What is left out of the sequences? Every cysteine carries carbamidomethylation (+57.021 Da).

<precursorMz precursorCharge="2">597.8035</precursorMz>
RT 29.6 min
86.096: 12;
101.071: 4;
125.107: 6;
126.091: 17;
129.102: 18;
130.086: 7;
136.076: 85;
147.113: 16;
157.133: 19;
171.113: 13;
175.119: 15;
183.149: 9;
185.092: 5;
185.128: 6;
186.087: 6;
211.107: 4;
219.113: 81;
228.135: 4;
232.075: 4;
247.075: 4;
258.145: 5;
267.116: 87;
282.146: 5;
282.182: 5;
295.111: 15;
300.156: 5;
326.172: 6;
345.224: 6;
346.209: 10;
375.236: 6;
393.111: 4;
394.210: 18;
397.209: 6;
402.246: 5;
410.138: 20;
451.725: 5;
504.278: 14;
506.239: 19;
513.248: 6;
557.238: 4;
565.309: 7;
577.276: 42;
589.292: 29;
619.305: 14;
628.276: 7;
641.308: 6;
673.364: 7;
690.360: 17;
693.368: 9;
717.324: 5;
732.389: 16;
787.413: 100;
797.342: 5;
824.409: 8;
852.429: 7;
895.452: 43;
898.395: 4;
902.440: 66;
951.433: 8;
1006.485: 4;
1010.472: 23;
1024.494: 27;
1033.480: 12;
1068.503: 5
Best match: (ac)-KEYIDESLR, probability 0.75; or K(ac)EYIDESLR, probability 0.15
Too few site-determining ions to place the modification firmly.
Protein match: ATP synthase subunit b (atpF, A0A2M8MAV3)
Location: 41-49
Taxon: Prevotella intermedia
Precursor neutral mass: 1193.592 Da
Fragment matches, taking the likeliest candidate: 136.076 -> Y immonium, 895.452 -> y7, 589.292 -> parent-NH3++, 1024.494 -> y8, 732.389 -> y6, 175.119 -> y1, 619.305 -> y5, 504.278 -> y4, 171.113 -> b1, 86.096 -> L/I immonium, 375.236 -> y3, 300.156 -> b2, 282.146 -> b2-H2O, 1006.485 -> y8-H2O

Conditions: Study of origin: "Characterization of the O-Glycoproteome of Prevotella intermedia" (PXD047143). Taxonomy: Prevotella intermedia ATCC 25611 = DSM 20706. Sample details: strain: ATCC 25611. The peptides result from digestion with trypsin. Instrument used: Orbitrap Fusion Lumos.